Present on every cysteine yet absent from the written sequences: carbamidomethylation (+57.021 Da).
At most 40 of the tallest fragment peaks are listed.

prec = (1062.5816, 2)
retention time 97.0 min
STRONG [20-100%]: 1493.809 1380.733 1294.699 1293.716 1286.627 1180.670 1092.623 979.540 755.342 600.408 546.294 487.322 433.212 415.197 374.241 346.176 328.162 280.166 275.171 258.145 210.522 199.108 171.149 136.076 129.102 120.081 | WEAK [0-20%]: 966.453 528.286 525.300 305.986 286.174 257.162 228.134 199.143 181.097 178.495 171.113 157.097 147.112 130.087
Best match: VVSPTFISNSLSEYLIVQK (secure)
Mods: none
Chemical formula: C98H158N22O30
Precursor mass error: -1.3 ppm
Share of listed intensity explained: 74%
Bonds covered: 12 of 18
Species: Clostridioides difficile
Order not shown by the fragments: P4-F6, N9-S10, S12-Y14
Explained peaks: 147.112 [y1], 275.171 [y2], 374.241 [y3], 487.322 [y4], 600.408 [y5], 979.540 [y8], 1092.623 [y9], 1293.716 [y11], 1380.733 [y12], 1493.809 [y13], 199.143 [b2], 286.174 [b3], 129.102 [y1-18], 130.087 [y1-17], 257.162 [y2-18], 258.145 [y2-17], 171.149 [a2], 171.113 [PT-28 internal], 181.097 [PT-18 internal], 199.108 [PT internal], 228.134 [VQ internal], 328.162 [PTF-18 internal], 346.176 [PTF internal], 546.294 [PTFIS internal], 120.081 [imm F], 136.076 [imm Y]

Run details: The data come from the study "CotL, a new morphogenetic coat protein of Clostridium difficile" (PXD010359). The sample is from Clostridioides difficile 630. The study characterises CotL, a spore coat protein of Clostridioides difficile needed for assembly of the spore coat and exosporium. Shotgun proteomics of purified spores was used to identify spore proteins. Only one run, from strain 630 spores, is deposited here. The sample: strain: 630; material: spores; extract: total spore proteins, urea 8 M. Proteins were cut into peptides with trypsin. Instrument: Q Exactive HF (fragmentation by HCD).